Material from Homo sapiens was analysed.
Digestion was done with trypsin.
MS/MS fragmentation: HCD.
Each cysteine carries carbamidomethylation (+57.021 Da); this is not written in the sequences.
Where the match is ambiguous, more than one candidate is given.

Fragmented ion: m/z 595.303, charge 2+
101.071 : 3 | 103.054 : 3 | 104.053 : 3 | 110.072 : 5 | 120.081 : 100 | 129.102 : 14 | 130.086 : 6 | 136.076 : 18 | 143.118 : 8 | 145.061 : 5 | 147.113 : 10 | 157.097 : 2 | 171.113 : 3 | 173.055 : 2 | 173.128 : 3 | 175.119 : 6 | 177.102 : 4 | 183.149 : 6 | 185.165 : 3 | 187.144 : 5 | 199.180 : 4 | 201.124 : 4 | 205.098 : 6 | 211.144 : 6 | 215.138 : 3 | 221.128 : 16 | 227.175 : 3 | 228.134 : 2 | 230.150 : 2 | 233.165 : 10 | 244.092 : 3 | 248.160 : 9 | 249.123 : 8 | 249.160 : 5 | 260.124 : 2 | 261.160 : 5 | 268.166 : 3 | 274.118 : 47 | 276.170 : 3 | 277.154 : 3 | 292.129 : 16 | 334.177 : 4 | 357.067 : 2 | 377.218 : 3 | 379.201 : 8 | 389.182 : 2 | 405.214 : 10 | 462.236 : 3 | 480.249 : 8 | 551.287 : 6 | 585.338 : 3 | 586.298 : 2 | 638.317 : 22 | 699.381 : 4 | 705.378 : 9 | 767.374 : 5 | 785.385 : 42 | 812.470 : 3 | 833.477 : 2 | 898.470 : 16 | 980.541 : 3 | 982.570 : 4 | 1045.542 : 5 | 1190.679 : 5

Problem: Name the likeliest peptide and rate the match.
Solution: [Carbamyl]-TFLFSATMTK (secure, 99%)

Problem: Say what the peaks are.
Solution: 104.05 Imm-M, 120.08 Imm-F, 129.10 y(1)-H2O, 130.09 y(1)-NH3, 145.06 b(1), 147.11 y(1), 230.15 y(2)-H2O, 233.17 FL-CO internal, 248.16 y(2), 260.12 SAT internal, 261.16 FL internal, 274.12 b(2)-H2O, 292.13 b(2), 377.22 a(3), 379.20 y(3), 405.21 b(3), 462.24 y(4)-H2O, 480.25 y(4), 551.29 y(5), 586.30 parent-H2O++, 638.32 y(6), 767.37 y(7)-H2O, 785.39 y(7), 898.47 y(8), 1045.54 y(9)

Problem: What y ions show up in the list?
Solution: y1, y2, y3, y4, y5, y6, y7, y8 and y9.

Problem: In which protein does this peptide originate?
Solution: Probable ATP-dependent RNA helicase DDX47 (DDX47, Q9H0S4), residues 201 to 210.

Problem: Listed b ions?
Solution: b1, b2 and b3.

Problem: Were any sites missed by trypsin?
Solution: None.